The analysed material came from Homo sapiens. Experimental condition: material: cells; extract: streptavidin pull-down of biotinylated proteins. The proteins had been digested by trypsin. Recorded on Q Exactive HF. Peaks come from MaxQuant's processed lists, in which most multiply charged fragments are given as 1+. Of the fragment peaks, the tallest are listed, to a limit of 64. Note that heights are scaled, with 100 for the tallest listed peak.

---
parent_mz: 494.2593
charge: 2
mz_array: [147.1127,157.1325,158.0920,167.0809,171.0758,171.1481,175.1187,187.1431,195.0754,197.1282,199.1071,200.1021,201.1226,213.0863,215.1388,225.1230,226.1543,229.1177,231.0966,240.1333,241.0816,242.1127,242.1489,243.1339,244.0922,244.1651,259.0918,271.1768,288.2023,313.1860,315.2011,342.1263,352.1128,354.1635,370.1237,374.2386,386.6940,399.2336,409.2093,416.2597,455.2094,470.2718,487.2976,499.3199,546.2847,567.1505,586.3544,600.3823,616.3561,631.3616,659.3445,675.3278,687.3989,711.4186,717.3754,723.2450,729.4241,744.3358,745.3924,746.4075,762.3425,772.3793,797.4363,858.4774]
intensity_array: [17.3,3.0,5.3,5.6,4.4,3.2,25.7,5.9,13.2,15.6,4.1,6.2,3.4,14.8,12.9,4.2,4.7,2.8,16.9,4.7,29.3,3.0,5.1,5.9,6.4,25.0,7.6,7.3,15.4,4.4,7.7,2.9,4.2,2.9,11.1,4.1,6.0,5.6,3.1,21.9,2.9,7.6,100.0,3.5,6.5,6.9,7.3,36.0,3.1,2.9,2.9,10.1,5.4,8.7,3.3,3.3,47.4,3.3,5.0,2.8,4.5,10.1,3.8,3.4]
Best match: EEEIAQLR - confident, 99%
Modifications: none
Mass error: +0.8 ppm
Bonds covered: 6 of 7
Protein: Golgin subfamily A member 4 (GOLGA4, Q13439)
Location: 381-388
Neutral mass: 986.504 Da
Order not fixed by the main ion series: none
What each peak is: y1-17 158.0920 | y1 175.1187 | int AQ 200.1021 | int EI-28 215.1388 | int EI-18 225.1230 | a2 231.0966 | b2-18 241.0816 | int QL 242.1489 | int EI 243.1339 | b2 259.0918 | y2-17 271.1768 | y2 288.2023 | int IAQ 313.1860 | b3-18 370.1237 | y3-17 399.2336 | y3 416.2597 | y4-17 470.2718 | y4 487.2976 | y5 600.3823 | y6-18 711.4186 | y6 729.4241